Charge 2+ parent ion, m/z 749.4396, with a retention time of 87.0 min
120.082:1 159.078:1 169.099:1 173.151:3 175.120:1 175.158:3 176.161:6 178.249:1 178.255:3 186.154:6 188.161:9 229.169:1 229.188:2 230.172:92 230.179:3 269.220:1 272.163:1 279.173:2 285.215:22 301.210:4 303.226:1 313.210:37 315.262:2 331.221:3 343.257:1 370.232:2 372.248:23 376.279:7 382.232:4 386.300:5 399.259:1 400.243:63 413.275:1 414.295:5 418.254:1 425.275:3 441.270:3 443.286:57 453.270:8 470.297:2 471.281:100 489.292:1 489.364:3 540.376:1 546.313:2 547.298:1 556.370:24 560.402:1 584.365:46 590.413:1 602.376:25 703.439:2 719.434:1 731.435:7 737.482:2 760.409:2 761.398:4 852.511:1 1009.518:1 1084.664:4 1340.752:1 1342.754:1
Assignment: (tmt)-TSQ(deam)VDFTLK(tmt) (strong, 85%); or another sequence or form (very weak, 15%)
PTMs: a TMT 6/10/11-plex tag on the N-terminus, deamidation on Q3 and a TMT 6/10/11-plex tag on K9
Formula: C62[13C]8H114N12[15N]2O21
Precursor error: +10.3 ppm
Protein's organism: Desulfitobacterium hafniense
Peak labels:
120.082  imm. F
230.172  cleaved tag
303.226  a1+
331.221  b1+
376.279  y1+
400.243  b2-H2O+
418.254  b2+
489.364  y2+
547.298  b3+
590.413  y3+
737.482  y4+
761.398  b5+
852.511  y5+
1009.518  b7+

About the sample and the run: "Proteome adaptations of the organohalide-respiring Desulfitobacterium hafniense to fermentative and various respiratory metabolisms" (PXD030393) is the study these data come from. Taxon: Desulfitobacterium hafniense DCB-2. The enzyme used for digestion was trypsin. For these measurements the instrument was Orbitrap Fusion Lumos and fragmentation was done by HCD.